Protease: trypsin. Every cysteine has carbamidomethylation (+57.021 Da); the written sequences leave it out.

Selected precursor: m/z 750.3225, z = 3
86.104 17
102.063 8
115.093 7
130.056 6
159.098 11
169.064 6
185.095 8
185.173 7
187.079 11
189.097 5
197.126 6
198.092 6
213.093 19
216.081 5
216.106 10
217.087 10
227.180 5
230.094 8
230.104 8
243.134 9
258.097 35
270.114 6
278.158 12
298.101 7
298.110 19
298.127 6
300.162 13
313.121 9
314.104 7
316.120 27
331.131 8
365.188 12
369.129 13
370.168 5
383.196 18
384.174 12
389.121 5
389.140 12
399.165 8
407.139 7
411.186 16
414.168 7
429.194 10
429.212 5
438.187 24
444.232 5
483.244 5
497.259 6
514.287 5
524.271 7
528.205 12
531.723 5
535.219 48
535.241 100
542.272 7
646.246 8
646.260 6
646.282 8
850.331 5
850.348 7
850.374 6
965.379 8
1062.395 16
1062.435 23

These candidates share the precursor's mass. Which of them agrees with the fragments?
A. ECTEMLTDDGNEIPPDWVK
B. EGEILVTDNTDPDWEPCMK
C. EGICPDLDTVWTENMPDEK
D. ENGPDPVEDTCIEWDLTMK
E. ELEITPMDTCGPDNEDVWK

Final answer: B, EGEILVTDNTDPDWEPCMK.

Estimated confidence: 0.99
What each peak is: b2-H2O 169.06, b2 187.08, y2 278.16, b3-H2O 298.10, b3 316.12, int PDW 399.17, b4-H2O 411.19, b4 429.19, y3 438.19, a5 514.29, b5-H2O 524.27, int PDWE 528.21, y8++ 531.72, y4 535.24, b5 542.27, y5-H2O 646.26, y6 850.35, y7 965.38, y8 1062.44